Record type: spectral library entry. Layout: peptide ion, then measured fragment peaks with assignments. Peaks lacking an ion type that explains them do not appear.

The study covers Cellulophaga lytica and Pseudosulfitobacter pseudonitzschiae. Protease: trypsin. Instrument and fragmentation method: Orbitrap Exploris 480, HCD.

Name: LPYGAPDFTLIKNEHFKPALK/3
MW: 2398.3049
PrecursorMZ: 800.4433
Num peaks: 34
129.102 21 y1-H2O
136.076 15 imm(Y)
147.113 8 y1
183.149 27 a2
211.144 25 b2
221.093 7 int. YG
233.129 30 int. PY-CO
261.123 17 int. PY
318.145 18 int. PYG
374.207 7 b3
389.182 35 int. PYGA
428.287 48 y4
431.231 8 b4
474.271 18 a5
502.265 17 b5
556.385 8 y5
574.291 7 int. PDFTL
606.346 8 y10^2
703.454 7 y6
762.749 70 y20^3
840.510 10 y7
843.493 11 y14^2
940.518 12 y16-H2O^2
949.532 100 y16^2
985.046 11 y17^2
986.528 7 b17^2
1013.562 66 y18^2
1075.543 7 b10
1083.596 16 y9
1086.576 28 y19-NH3^2
1095.100 66 y19^2
1143.622 14 y20^2
1211.690 14 y10
1324.771 6 y11
Match confidence: very strong

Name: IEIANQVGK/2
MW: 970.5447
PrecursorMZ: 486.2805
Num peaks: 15
129.102 80 y1-H2O
130.086 31 y1-NH3
147.113 82 y1
204.134 11 y2
215.139 78 a2
243.134 64 b2
303.203 11 y3
314.146 13 int. ANQ
427.231 11 int. IANQ
528.276 9 y5-NH3
545.307 22 y5
616.342 54 y6
729.426 100 y7
840.459 10 y8-H2O
858.467 61 y8
Match confidence: very strong